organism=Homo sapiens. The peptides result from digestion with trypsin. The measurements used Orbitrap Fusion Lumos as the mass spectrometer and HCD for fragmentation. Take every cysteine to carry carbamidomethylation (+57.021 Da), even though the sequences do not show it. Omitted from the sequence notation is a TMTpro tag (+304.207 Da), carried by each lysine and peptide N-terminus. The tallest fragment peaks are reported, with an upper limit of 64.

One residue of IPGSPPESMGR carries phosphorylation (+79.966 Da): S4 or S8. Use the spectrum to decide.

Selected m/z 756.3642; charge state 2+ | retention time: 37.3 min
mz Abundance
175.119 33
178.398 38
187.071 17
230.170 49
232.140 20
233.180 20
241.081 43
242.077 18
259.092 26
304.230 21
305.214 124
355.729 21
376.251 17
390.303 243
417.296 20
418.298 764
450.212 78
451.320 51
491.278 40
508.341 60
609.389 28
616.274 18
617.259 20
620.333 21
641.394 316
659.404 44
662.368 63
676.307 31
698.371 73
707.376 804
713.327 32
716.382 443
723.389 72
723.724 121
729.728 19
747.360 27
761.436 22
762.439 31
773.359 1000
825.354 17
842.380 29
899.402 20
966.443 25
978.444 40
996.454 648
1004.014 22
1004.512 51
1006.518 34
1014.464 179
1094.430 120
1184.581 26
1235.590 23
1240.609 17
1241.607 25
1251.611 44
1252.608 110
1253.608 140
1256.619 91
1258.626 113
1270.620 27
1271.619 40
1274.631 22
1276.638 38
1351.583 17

The fragment evidence, y6 at 676.307 and y7 at 773.359, agrees with S4 but not with S8. The site of modification is S4; the peptide is IPGS(ph)PPESMGR.

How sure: secure
Fragment assignments: 175.119: y1; 232.140: y2; 305.214: whole tag; 390.303: a1; 418.298: b1; 450.212: y4; 641.394: b4-H3PO4; 676.307: y6; 707.376: parent-H3PO4++; 747.360: parent-H2O++; 773.359: y7; 842.380: y8-H3PO4; 899.402: y9-H3PO4; 996.454: y10-H3PO4; 1094.430: y10